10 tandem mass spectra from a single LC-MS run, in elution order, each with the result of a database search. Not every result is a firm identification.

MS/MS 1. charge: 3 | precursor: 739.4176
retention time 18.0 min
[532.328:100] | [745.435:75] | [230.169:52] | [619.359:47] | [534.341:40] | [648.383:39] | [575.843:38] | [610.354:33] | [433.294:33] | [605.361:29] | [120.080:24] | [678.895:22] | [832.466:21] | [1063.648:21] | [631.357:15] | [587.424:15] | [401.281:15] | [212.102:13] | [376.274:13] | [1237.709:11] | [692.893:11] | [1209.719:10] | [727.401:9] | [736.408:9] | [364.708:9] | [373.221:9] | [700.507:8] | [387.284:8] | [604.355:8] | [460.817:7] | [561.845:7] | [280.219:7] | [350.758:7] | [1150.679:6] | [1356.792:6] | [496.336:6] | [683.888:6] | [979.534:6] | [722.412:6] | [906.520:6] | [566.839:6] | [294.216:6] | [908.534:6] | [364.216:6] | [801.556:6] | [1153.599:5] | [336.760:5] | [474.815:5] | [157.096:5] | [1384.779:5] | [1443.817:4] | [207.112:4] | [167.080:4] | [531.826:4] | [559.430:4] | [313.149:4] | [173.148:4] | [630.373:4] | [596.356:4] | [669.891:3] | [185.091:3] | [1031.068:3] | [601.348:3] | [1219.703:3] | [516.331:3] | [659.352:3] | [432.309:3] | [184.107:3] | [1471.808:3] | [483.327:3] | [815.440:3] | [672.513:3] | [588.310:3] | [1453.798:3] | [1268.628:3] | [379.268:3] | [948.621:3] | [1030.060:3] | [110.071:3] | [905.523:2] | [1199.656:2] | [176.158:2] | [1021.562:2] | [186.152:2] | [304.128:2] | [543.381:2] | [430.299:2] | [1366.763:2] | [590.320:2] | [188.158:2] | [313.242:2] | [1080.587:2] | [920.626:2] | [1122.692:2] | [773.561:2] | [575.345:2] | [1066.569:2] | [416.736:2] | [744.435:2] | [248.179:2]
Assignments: y1 376.274, y2 433.294, y3 534.341, y4 648.383, y5 745.435, y5++ 373.221, y6 832.466, y6++ 416.736, y7 979.534, y8 1066.569, y9 1153.599, y10 1268.628, b1 587.424, b1++ 294.216, b2 700.507, b2++ 350.758, b3 801.556, b3++ 401.281, b4 948.621, b4++ 474.815, b5 1063.648, b5++ 532.328, b6 1150.679, b6++ 575.843, b7 1237.709, b7++ 619.359, b8 1384.779, b8++ 692.893, b9 1471.808, b9++ 736.408, y3-H2O 516.331, y4-H2O 630.373, y4-NH3 631.357, y5-H2O++ 364.216, y5-NH3++ 364.708, y6-NH3 815.440, b6-H2O++ 566.839, b7-H2O 1219.703, b7-H2O++ 610.354, b8-H2O 1366.763, b8-H2O++ 683.888, b9-H2O 1453.798, b9-H2O++ 727.401, a1 559.430, a2 672.513, a3 773.561, a4 920.626, a6 1122.692, a7 1209.719, a8 1356.792, a9 1443.817, internal SP-CO 157.096, internal SP-H2O 167.080, internal PN-CO 184.107, internal SP 185.091, internal PN 212.102, internal PNT 313.149, immonium F 120.080, cleaved tag 230.169
Possible peptides: {"[+229.1629]-K[+229.1629]LTFDSSFSPNTGK[+229.1629]": 0.99}
Calculated monoisotopic mass: 2215.2457 Da; Observed mass: 2215.231 Da

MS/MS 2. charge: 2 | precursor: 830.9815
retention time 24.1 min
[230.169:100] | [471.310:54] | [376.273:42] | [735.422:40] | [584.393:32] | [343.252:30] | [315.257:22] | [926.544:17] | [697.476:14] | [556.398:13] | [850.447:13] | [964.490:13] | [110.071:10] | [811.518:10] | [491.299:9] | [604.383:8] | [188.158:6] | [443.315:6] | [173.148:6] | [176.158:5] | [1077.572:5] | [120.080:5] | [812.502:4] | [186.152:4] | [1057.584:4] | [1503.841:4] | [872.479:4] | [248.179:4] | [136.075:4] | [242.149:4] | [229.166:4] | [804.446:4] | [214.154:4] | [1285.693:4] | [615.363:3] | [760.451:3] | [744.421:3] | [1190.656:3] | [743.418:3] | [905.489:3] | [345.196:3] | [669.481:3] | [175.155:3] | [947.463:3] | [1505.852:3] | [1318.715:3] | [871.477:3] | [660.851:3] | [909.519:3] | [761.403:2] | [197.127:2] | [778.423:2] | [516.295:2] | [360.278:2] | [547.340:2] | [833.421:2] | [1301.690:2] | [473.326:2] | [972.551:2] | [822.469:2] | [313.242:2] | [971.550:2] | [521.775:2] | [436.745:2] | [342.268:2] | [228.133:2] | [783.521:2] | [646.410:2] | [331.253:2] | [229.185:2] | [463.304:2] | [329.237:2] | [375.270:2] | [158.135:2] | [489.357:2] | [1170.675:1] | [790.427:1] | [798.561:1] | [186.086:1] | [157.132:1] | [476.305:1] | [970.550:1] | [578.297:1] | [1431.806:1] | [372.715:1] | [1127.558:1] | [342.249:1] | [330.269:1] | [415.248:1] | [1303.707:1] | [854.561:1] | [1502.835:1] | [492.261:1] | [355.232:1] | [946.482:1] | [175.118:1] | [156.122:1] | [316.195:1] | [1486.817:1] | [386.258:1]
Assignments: y1 376.273, y2 491.299, y3 604.383, y4 735.422, y5 850.447, y6 964.490, y7 1077.572, y8 1190.656, y9 1318.715, b1 343.252, b2 471.310, b3 584.393, b4 697.476, b5 811.518, b6 926.544, b7 1057.584, b8 1170.675, b9 1285.693, y5-NH3 833.421, y6-H2O 946.482, y6-NH3 947.463, y9-NH3 1301.690, b6-NH3 909.519, a1 315.257, a2 443.315, a3 556.398, a4 669.481, a5 783.521, prec-NH3++ 822.469, internal QL-CO 214.154, internal IN 228.133, internal QL 242.149, internal QLI 355.232, cleaved tag 230.169
Possible peptides: {"[+229.1629]-IQLINN[+0.9840]MLDK[+229.1629]": 0.99}
Calculated monoisotopic mass: 1659.9635 Da; Observed mass: 1659.948 Da

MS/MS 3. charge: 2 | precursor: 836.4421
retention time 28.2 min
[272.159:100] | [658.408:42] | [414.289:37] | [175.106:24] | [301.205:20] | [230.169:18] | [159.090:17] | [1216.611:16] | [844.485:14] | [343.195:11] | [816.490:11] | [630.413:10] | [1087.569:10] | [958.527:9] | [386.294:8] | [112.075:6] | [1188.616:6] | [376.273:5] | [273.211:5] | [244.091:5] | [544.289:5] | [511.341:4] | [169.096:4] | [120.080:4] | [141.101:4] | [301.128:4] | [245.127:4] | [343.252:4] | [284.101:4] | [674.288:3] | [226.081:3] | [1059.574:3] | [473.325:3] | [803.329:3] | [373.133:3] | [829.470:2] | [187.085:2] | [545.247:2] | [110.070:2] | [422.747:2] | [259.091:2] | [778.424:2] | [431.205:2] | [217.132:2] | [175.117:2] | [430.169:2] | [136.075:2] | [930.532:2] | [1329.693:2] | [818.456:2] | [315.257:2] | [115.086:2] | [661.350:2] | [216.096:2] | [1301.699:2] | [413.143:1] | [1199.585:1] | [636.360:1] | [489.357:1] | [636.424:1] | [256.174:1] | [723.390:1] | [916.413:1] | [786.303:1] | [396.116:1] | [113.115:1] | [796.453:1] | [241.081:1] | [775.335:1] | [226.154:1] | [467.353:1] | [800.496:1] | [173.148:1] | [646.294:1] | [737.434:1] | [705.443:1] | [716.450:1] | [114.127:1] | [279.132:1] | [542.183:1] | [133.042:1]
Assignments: y3 343.195, b1 301.205, b2 414.289, b3 511.341, b4 658.408, b5 844.485, b6 958.527, b7 1087.569, b8 1216.611, b9 1329.693, b8-NH3 1199.585, a1 273.211, a2 386.294, a4 630.413, a5 816.490, a6 930.532, a7 1059.574, a8 1188.616, a9 1301.699, internal NE-CO 216.096, internal PF-CO 217.132, internal NE-H2O 226.081, internal EE-H2O 241.081, internal NE 244.091, internal PF 245.127, internal EE 259.091, internal WN 301.128, internal NEE 373.133, internal WNE 430.169, internal PFW 431.205, internal LPFW 544.289, internal PFWN 545.247, internal PFWNE 674.288, internal PFWNEE 803.329, immonium F 120.080, immonium W 159.090, cleaved tag 230.169
Possible peptides: {"[+229.1629]-ALPFWNEEIVPQ": 0.99}
Calculated monoisotopic mass: 1670.8871 Da; Observed mass: 1670.870 Da

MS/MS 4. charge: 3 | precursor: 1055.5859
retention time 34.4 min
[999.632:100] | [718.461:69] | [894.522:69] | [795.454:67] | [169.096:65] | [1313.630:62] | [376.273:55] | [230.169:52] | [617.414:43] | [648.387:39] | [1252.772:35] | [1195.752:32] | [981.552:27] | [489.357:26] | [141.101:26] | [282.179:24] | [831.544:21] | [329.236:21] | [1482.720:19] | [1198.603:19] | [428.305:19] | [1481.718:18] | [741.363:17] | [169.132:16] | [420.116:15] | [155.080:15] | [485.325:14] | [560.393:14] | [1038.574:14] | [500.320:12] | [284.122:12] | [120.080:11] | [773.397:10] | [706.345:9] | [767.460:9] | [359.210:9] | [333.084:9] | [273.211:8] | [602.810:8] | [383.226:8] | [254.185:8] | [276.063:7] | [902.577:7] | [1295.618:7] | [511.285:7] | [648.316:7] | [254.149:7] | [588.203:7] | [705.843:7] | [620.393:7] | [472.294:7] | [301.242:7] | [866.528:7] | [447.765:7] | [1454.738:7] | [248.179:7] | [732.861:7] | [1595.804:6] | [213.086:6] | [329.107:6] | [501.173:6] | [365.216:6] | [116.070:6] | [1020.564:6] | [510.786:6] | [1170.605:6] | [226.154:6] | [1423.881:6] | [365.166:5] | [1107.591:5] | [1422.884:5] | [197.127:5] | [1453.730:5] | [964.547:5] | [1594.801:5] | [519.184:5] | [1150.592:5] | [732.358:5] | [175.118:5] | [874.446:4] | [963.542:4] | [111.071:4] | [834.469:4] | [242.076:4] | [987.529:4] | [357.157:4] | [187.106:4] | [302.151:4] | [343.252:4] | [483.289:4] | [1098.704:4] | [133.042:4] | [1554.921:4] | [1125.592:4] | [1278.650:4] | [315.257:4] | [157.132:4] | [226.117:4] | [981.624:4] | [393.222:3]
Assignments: y1 376.273, y2 489.357, y3 560.393, y4 617.414, y5 718.461, y6 831.544, y7 902.577, y8 999.632, y8++ 500.320, y9 1098.704, y10 1195.752, y11 1252.772, y13 1422.884, b1 329.236, b2 428.305, b3 485.325, b4 648.387, b5 795.454, b6 894.522, b7 981.552, b8 1038.574, b9 1198.603, b10 1313.630, b12 1481.718, b13 1594.801, y8-H2O 981.624, b7-H2O 963.542, b8-H2O 1020.564, b10-H2O 1295.618, a1 301.242, a4 620.393, a5 767.460, a6 866.528, a9 1170.605, a12 1453.730, internal PA-CO 141.101, internal GP 155.080, internal PA 169.096, internal PV-CO 169.132, internal VS 187.106, internal PV 197.127, internal DP 213.086, internal GPV 254.149, internal C[+57.0215]D 276.063, internal PAI 282.179, internal DPA 284.122, internal GC[+57.0215]D 333.084, internal PVPA 365.216, internal PAIT 383.226, internal SGC[+57.0215]D 420.116, internal PAITGA 511.285, immonium F 120.080, immonium C(cam) 133.042, cleaved tag 230.169, b7-H2O M+1 964.547, y13 M+1 1423.881, a12 M+1 1454.738, b12 M+1 1482.720, b13 M+1 1595.804
Possible peptides: {"[+229.1629]-VVGYFVSGC[+57.0215]DPAIM[+15.9949]GIGPVPAITGALK[+229.1629] at M+1": 0.90}
Calculated monoisotopic mass: 3162.7227 Da; Observed mass: 3163.736 Da (M+1 peak)

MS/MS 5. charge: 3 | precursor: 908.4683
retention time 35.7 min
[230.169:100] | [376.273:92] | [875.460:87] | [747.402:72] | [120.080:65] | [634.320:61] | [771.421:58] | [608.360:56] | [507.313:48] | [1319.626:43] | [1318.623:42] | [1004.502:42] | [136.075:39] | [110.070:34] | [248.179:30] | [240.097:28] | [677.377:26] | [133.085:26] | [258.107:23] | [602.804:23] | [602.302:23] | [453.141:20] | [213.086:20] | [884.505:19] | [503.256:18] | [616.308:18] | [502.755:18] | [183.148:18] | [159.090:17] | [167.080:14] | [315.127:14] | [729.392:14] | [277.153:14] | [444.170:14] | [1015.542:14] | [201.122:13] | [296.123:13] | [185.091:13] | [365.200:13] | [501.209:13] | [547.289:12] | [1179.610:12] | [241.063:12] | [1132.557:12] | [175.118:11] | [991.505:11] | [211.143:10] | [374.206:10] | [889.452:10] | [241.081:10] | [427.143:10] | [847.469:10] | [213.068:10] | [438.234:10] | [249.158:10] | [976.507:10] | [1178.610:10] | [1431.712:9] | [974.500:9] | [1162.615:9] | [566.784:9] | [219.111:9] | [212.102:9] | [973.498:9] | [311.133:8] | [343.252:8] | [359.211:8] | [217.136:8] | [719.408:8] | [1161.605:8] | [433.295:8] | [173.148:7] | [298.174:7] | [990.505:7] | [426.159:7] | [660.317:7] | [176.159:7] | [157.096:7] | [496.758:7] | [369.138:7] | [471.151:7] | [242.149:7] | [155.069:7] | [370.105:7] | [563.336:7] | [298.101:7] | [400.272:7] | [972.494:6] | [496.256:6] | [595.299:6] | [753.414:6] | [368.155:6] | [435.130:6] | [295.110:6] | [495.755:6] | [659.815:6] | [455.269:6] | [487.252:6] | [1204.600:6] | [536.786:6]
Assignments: y1 376.273, y2 507.313, y3 608.360, y4 771.421, y5 884.505, y6 1015.542, y7 1178.610, b1 359.211, b3 547.289, b4 634.320, b5 747.402, b6 875.460, b7 1004.502, b8 1132.557, b10 1318.623, b11 1431.712, y4-H2O 753.414, b4-H2O 616.308, b5-H2O 729.392, a5 719.408, a6 847.469, a7 976.507, internal SL 201.122, internal QE-H2O 240.097, internal LQ 242.149, internal LY-CO 249.158, internal QE 258.107, internal LY 277.153, internal YM 295.110, internal QAD 315.127, internal EQAD 444.170, immonium Y 136.075, cleaved tag 230.169, y7 M+1 1179.610, b10 M+1 1319.626
Possible peptides: {"[+229.1629]-ETSSLQEQADILYMLYTMK[+229.1629] at M+1": 0.99}
Calculated monoisotopic mass: 2721.4011 Da; Observed mass: 2722.383 Da (M+1 peak)

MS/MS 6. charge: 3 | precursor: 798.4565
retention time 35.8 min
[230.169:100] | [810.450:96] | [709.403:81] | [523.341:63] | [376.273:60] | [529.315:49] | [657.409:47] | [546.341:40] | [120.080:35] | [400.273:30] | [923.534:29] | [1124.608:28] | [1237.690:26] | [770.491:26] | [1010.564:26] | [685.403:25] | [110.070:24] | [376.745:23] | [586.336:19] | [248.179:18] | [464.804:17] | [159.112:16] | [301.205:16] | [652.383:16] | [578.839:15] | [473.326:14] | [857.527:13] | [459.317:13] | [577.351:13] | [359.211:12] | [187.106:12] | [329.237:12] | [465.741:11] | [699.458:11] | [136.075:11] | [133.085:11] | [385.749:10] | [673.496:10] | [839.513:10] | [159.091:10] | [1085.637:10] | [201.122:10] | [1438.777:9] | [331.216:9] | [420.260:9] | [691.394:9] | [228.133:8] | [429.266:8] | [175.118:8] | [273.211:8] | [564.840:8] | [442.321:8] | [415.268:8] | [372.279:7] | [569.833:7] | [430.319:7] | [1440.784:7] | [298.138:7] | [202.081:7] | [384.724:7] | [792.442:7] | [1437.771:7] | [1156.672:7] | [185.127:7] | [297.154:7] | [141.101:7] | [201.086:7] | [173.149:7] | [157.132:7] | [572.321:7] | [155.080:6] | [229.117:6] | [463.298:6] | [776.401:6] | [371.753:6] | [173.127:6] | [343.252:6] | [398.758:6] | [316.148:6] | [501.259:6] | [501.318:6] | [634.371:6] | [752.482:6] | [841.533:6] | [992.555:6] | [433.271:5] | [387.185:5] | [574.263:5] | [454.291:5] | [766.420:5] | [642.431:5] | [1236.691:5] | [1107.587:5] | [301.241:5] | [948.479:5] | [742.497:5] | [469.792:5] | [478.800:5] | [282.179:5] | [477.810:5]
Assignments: y1 376.273, y2 523.341, y3 652.383, y4 709.403, y5 810.450, y6 923.534, y7 1010.564, y8 1124.608, y9 1237.690, y11 1437.771, b4 657.409, b5 770.491, b5++ 385.749, b6 857.527, b6++ 429.266, b7++ 478.800, b8 1085.637, b9 1156.672, b9++ 578.839, y3-H2O 634.371, y4-H2O 691.394, y7-H2O 992.555, y8-NH3 1107.587, b5-H2O 752.482, b5-H2O++ 376.745, b6-H2O 839.513, b6-H2O++ 420.260, b7-H2O++ 469.792, b9-H2O++ 569.833, a5 742.497, internal AL-CO 157.132, internal SV-CO 159.112, internal LS-CO 173.127, internal AL 185.127, internal SV 187.106, internal EA 201.086, internal LS 201.122, internal NS 202.081, internal LN 228.133, internal VE 229.117, internal SVE-H2O 298.138, internal SVE 316.148, internal SVEA 387.185, internal VEK[+229.1629]L 699.458, immonium F 120.080, cleaved tag 230.169, y11 M+1 1438.777
Possible peptides: {"AVEK[+229.1629]LSVEALNSLTGEFK[+229.1629]": 0.99}
Calculated monoisotopic mass: 2392.3619 Da; Observed mass: 2392.348 Da

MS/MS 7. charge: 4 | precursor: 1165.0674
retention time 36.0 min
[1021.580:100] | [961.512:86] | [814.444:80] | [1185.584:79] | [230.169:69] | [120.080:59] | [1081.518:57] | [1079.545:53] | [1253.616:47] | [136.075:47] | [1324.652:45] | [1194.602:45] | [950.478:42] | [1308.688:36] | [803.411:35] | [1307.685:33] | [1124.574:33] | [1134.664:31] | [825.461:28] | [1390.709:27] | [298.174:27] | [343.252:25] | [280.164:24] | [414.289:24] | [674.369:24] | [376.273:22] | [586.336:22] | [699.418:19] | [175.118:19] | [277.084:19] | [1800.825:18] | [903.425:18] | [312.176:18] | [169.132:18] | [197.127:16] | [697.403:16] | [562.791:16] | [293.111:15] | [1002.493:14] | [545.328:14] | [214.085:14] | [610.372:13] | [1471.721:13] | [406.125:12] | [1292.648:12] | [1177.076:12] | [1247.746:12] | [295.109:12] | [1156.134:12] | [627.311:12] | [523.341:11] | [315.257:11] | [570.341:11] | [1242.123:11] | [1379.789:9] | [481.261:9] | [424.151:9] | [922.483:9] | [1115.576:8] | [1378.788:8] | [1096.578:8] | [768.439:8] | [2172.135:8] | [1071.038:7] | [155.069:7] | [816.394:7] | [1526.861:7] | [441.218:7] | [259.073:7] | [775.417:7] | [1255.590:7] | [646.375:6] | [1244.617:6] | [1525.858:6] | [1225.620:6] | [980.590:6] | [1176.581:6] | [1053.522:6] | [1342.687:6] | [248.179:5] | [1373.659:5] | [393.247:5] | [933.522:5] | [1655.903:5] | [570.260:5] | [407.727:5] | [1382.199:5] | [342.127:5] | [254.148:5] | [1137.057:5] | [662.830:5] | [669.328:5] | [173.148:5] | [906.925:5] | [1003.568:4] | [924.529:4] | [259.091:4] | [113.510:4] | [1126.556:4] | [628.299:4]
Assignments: y1 175.118, y2 312.176, y3 441.218, y4 570.260, y5 669.328, y6 816.394, y7 903.425, y8 1002.493, y9 1115.576, y10 1244.617, y11 1373.659, y15 1800.825, y16++ 1079.545, y17++ 1137.057, y18++ 1185.584, y19++ 1242.123, y20++ 1292.648, y22++ 1390.709, b1 343.252, b3 586.336, b4 699.418, b5 814.444, b6 961.512, b7 1124.574, b8 1253.616, b9 1324.652, b10 1471.721, y16-NH3++ 1071.038, y18-H2O++ 1176.581, y18-NH3++ 1177.076, y22-NH3++ 1382.199, a1 315.257, a6 933.522, a7 1096.578, a8 1225.620, internal PV-CO 169.132, internal PV 197.127, internal M[+15.9949]E-H2O 259.073, internal EE 259.091, internal M[+15.9949]E 277.084, internal PVT-H2O 280.164, internal YE 293.111, internal FM[+15.9949] 295.109, internal PVT 298.174, internal M[+15.9949]EE 406.125, internal FM[+15.9949]E 424.151, internal PDK[+229.1629] 570.341, immonium F 120.080, immonium Y 136.075, cleaved tag 230.169
Possible peptides: {"[+229.1629]-LNEIDFYEAFM[+15.9949]EEPVTIPDK[+229.1629]PNSEEEIVSFVEEHR at M+1": 0.95}
Calculated monoisotopic mass: 4655.2671 Da; Observed mass: 4656.240 Da (M+1 peak)

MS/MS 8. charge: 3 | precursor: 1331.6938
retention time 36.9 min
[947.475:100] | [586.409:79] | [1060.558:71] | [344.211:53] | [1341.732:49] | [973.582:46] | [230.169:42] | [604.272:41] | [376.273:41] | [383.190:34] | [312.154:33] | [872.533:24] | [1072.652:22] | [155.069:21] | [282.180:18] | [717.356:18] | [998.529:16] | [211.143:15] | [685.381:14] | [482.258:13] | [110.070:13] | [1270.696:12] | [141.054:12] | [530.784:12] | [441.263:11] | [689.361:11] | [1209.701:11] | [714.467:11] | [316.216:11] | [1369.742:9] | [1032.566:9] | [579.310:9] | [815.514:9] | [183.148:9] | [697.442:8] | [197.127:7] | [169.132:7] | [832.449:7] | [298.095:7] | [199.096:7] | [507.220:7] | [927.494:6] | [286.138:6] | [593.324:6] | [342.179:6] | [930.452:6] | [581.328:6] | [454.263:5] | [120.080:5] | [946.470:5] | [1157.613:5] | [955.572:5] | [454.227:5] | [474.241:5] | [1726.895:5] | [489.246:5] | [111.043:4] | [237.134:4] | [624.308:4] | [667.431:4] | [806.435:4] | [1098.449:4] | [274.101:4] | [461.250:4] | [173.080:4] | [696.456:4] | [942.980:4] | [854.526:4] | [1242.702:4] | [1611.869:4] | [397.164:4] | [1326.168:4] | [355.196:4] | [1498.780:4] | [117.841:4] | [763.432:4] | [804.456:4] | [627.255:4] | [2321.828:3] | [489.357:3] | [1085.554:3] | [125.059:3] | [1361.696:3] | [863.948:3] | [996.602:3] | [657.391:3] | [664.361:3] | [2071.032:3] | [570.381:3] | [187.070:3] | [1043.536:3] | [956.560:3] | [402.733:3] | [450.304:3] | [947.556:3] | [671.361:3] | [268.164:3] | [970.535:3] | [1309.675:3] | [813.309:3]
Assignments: y1 376.273, y2 489.357, y3 586.409, y4 714.467, y5 815.514, y6 872.533, y7 973.582, y8 1072.652, y9 1209.701, y10 1369.742, y11 1498.780, y12 1611.869, y12++ 806.435, y13 1726.895, y13++ 863.948, y15++ 942.980, y17 2071.032, y18++ 1085.554, y23++ 1326.168, y24++ 1361.696, b1 344.211, b2 441.263, b4 685.381, b5 832.449, b6 947.475, b7 1060.558, b8 1157.613, b9 1270.696, b10 1341.732, y4-H2O 696.456, y4-NH3 697.442, y6-H2O 854.526, y7-H2O 955.572, y7-NH3 956.560, b6-NH3 930.452, b7-NH3 1043.536, a1 316.216, a4 657.391, a5 804.456, a7 1032.566, a9 1242.702, internal PV-CO 169.132, internal IP-CO 183.148, internal DA 187.070, internal PV 197.127, internal IP 211.143, internal HV 237.134, internal APV 268.164, internal GES 274.101, internal PLA 282.180, internal VDA 286.138, internal C[+57.0215]H 298.095, internal PVD 312.154, internal PPF 342.179, internal APVD 383.190, internal C[+57.0215]HV 397.164, internal PVDAV 482.258, internal PPFF 489.246, internal PFFD 507.220, internal PVDAVV 581.328, internal PLAPVD 593.324, internal PPFFD 604.272, internal PPFFDI 717.356, immonium H 110.070, immonium F 120.080, cleaved tag 230.169
Possible peptides: {"[+229.1629]-NPPFFDIPLAPVDAVVGESADLEC[+57.0215]HVTGTQPIK[+229.1629] at M+1": 0.99}
Calculated monoisotopic mass: 3991.0807 Da; Observed mass: 3992.060 Da (M+1 peak)

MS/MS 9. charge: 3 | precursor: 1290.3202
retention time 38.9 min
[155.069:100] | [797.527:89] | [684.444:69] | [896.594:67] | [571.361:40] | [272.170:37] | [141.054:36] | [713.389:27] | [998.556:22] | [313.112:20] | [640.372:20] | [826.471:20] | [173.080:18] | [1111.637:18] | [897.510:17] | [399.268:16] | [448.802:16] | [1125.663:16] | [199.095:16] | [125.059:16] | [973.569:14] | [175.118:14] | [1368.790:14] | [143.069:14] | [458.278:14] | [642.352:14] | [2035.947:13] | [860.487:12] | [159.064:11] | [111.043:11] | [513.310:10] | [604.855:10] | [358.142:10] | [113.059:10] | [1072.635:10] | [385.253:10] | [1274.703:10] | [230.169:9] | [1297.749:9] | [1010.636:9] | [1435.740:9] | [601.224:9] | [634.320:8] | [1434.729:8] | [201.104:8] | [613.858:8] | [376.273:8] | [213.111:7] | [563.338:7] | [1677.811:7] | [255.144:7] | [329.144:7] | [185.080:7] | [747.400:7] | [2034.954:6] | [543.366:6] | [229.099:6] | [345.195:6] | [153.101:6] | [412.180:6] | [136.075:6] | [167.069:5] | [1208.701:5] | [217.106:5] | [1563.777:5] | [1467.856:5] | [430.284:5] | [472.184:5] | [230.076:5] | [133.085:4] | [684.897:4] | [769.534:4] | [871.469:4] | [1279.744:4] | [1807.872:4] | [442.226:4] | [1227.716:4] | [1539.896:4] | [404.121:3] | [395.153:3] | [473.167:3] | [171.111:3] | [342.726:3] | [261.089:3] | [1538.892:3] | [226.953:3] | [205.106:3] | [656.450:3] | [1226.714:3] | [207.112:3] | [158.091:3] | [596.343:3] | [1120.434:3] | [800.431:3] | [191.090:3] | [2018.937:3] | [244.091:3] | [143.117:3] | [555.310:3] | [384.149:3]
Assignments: y1 175.118, y2 272.170, y3 385.253, y4 513.310, y5 642.352, y6 713.389, y7 826.471, y8 897.510, y9 998.556, y10 1111.637, y11 1274.703, y12 1434.729, y13 1563.777, y14 1677.811, b1 345.195, b2 458.278, b3 571.361, b4 684.444, b5 797.527, b6 896.594, b7 1010.636, b8 1125.663, b9 1226.714, b10 1297.749, b11 1368.790, b12 1467.856, b13 1538.892, y1-NH3 158.091, y2-NH3 255.144, b9-H2O 1208.701, b10-H2O 1279.744, a2 430.284, a3 543.366, a4 656.450, a5 769.534, internal AV-CO 143.117, internal AV 171.111, internal ND 230.076, internal EN 244.091, internal VND 329.144, internal NEC[+57.0215] 404.121, internal LVND 442.226, immonium Y 136.075, cleaved tag 230.169, b9 M+1 1227.716, y12 M+1 1435.740, b13 M+1 1539.896
Possible peptides: {"[+229.1629]-DLILLVNDTAAVAYDPM[+15.9949]ENEC[+57.0215]YLTALAEQIPR at M+2": 0.75, "[+229.1629]-DLILLVNDTAAVAYDP[+15.9949]MENEC[+57.0215]YLTALAEQIPR at M+2": 0.15}
Localization is not certain.
Observed mass: 3867.939 Da (M+2 peak)

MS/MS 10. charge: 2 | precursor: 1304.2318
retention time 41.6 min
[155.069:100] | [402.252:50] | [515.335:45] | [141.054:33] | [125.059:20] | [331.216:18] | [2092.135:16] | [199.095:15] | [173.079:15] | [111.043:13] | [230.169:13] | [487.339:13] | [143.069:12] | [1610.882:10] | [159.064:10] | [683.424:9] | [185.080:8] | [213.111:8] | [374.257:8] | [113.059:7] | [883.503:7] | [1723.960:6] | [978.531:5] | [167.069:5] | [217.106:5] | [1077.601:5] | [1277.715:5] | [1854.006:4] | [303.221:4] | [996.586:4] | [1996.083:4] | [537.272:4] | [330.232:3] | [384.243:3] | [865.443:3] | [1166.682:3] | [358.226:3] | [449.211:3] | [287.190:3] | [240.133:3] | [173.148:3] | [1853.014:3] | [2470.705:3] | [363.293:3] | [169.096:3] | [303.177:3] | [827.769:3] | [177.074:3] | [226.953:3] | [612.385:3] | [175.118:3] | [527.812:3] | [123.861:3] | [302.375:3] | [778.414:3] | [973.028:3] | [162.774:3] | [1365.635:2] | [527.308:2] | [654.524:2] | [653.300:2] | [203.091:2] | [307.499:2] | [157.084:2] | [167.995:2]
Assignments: y1 175.118, y3 303.177, y5 537.272, y8 778.414, y9 865.443, y10 978.531, y11 1077.601, y13 1277.715, y16 1610.882, y17 1723.960, y18 1853.014, y21 2092.135, b1 331.216, b2 402.252, b3 515.335, b4 612.385, b5 683.424, b7 883.503, b8 996.586, b10 1166.682, y4-NH3 449.211, b2-H2O 384.243, a1 303.221, a2 374.257, a3 487.339, internal PA 169.096, internal PAA 240.133, cleaved tag 230.169, y18 M+1 1854.006
Possible peptides: {"[+229.1629]-TALPAAELGLYSLVLSGALAYAGR at M+1": 0.99}
Calculated monoisotopic mass: 2605.4682 Da; Observed mass: 2606.449 Da (M+1 peak)

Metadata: enzyme=trypsin. Fragmentation | HCD.